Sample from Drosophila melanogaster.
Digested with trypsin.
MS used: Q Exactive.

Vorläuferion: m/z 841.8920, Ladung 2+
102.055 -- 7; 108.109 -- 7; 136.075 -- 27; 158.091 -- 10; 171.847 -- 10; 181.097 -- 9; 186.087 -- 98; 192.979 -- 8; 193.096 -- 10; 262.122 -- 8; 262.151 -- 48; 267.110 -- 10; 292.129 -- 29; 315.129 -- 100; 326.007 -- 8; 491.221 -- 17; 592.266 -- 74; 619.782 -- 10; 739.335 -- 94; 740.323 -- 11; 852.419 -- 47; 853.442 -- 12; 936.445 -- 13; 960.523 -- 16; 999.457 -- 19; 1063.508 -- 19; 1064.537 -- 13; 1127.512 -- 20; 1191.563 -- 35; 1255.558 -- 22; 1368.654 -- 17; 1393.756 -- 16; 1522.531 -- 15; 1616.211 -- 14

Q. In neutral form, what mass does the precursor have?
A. Take the m/z, subtract 1.00728, multiply what remains by 2, and you get 1681.769 Da.

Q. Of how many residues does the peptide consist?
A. 14 residues in total.

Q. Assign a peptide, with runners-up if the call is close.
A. NAEIQQM[+15.9949]IFTNDSR - 0.99

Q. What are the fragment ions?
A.
E immonium: 102.055
a2: 158.091
b2: 186.087
y2: 262.151
b3: 315.129
y4: 491.221
y5: 592.266
y6: 739.335
y7: 852.419
y8: 999.457
y9-CH4SO: 1063.508
y9: 1127.512
y11: 1368.654

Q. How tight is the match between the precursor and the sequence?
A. The deviation from the calculated m/z of 841.8938 is -2.1 ppm.

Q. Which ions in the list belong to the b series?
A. b2 and b3.

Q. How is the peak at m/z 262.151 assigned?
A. The identity of the m/z 262.151 peak is y2: the last 2 residues (SR), charge 1+.

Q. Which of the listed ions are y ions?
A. y2, y4, y5, y6, y7, y8, y9 and y11.